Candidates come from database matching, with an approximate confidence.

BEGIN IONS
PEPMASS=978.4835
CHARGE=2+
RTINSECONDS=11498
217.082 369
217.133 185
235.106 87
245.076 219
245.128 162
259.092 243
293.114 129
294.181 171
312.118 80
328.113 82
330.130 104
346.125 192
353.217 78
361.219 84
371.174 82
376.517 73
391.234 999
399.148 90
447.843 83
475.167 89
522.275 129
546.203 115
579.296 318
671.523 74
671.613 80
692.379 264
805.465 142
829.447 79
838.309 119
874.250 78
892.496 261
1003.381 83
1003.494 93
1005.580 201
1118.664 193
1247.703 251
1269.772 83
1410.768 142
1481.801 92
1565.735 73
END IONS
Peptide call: TDEEAYELLSLLGMPFK (prob. 0.99)
Calculated monoisotopic mass: 1954.9598 Da
Mass error: -3.7 ppm
Matched intensity: 84%
Bond coverage: 14 of 16
Protein's organism: Chlorobaculum tepidum
Measured neutral mass: 1954.952 Da
Peak labels:
- b2, 217.082
- int(PF-CO), 217.133
- int(AY), 235.106
- int(DE), 245.076
- int(PF), 245.128
- int(EE), 259.092
- int(YE), 293.114
- y2, 294.181
- int(EEA-H2O), 312.118
- b3-H2O, 328.113
- int(EEA), 330.130
- b3, 346.125
- y3, 391.234
- b4, 475.167
- y4, 522.275
- b5, 546.203
- y5, 579.296
- y6, 692.379
- y7, 805.465
- b7, 838.309
- y8, 892.496
- y9, 1005.580
- y10, 1118.664
- y11, 1247.703
- y12, 1410.768
- y13, 1481.801
- b14, 1565.735

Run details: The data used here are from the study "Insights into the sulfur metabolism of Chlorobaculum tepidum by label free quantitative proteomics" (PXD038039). The biological material was derived from Chlorobaculum tepidum TLS. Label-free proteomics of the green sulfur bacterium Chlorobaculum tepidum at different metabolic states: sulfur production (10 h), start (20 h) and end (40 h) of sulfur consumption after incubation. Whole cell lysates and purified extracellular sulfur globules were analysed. Recorded for this sample: material: whole cell lysate; time: 40 hours post incubation. The peptides result from digestion with trypsin. Ion dissociation was performed by HCD.